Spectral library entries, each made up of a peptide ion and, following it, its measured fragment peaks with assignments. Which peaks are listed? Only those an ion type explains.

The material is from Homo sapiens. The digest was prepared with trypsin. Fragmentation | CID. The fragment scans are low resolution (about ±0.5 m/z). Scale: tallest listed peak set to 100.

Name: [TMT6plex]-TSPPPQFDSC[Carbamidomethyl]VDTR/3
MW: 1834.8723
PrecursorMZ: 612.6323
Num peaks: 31
276.08 16 y2
306.83 34 b4^2
355.11 12 b5^2
391.17 20 y3
400.23 10 b2-18
418.18 50 b2
419.41 100 b6^2
490.17 28 y4
491.33 28 y8-18^2
492.96 98 b7^2
500.12 17 y8^2
515.35 7 b3
550.49 25 b8^2
564.09 5 y9^2
594.01 41 b9^2
606.66 10 parent-18^3
650.24 12 y5
664.94 9 b10-18^2
723.46 11 b11^2
737.19 24 y6
738.22 14 y6 13C
771.90 5 b12-18^2
834.27 12 y7-18
837.47 24 b6
838.46 15 b6 13C
852.30 25 y7
853.13 12 y7 13C
981.40 8 y8-18
999.41 35 y8
1000.50 18 y8 13C
1224.52 6 y10
Confidence in the match: 0.99